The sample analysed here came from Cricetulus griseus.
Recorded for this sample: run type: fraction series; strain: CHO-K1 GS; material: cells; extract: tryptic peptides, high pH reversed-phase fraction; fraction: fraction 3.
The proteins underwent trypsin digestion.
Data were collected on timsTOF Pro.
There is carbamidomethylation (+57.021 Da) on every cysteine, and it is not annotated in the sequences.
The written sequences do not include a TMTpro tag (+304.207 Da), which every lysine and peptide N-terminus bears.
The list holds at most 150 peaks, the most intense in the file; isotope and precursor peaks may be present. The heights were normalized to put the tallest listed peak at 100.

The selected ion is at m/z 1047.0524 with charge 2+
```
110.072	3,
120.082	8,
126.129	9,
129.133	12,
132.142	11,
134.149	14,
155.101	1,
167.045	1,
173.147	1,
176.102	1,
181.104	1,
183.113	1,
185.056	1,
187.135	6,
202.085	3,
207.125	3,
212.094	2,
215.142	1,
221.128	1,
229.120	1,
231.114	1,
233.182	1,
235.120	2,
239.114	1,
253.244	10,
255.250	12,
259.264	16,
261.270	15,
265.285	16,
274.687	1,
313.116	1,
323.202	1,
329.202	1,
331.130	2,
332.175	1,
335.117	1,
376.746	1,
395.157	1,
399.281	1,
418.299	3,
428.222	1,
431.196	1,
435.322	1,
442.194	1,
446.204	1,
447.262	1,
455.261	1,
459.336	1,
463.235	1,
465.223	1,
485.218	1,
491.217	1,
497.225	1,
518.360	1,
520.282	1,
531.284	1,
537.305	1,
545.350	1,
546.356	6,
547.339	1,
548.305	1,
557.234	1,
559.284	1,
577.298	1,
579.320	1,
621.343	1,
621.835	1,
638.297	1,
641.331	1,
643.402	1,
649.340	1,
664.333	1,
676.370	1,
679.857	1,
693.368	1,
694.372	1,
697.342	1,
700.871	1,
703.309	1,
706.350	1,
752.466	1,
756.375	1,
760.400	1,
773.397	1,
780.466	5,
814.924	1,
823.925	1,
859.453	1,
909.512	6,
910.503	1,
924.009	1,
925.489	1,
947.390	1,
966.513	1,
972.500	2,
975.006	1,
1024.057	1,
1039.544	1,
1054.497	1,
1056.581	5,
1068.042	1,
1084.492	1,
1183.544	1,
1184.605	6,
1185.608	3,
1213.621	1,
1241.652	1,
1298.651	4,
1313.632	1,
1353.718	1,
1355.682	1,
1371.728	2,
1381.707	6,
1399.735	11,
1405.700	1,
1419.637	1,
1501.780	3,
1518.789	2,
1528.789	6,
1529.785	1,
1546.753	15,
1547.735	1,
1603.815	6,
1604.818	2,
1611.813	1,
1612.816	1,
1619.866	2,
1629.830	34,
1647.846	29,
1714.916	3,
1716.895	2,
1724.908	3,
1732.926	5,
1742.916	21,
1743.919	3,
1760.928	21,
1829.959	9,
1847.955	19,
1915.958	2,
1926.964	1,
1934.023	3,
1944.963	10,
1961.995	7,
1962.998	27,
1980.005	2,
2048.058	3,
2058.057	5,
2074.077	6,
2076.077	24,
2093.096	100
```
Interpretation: LQPHEFQGGTFTISNL
ID confidence: 0.99
Competing matches: -
Molecular formula: C89[13C]7H146N22[15N]2O28; Calculated mass: 2092.0914 Da; Cleavages seen: 12 of 15; Protein match: Acetyltransferase component of pyruvate dehydrogenase complex (Dlat, G3H2H5); Location: 552-567; Species: Cricetulus griseus
Annotated peaks:
mz,ion
110.07,immonium H
120.08,immonium F
126.13,reporter
129.13,reporter
132.14,reporter
134.15,reporter
207.13,int. PH-CO
229.12,y2-NH3+
235.12,int. PH
418.30,b1+
518.36,a2+
546.36,b2+
621.34,b8++
641.33,b9-NH3++
643.40,b3+
676.37,y6-H2O+
694.37,y6+
780.47,b4+
909.51,b5+
972.50,b15-H2O++
1039.54,b6-NH3+
1056.58,b6+
1184.61,y11+
1185.61,y11+ isotope
1241.65,b8+
1313.63,y12+
1371.73,a10+
1381.71,b10-H2O+
1399.74,b10+
1528.79,b11-H2O+
1529.79,b11-H2O+ isotope
1547.74,y14+
1629.83,b12-H2O+
1647.85,b12+
1732.93,a13+
1742.92,b13-H2O+
1743.92,b13-H2O+ isotope
1760.93,b13+
1829.96,b14-H2O+
1847.96,b14+
1944.96,b15-NH3+
1962.00,b15+
2093.10,parent+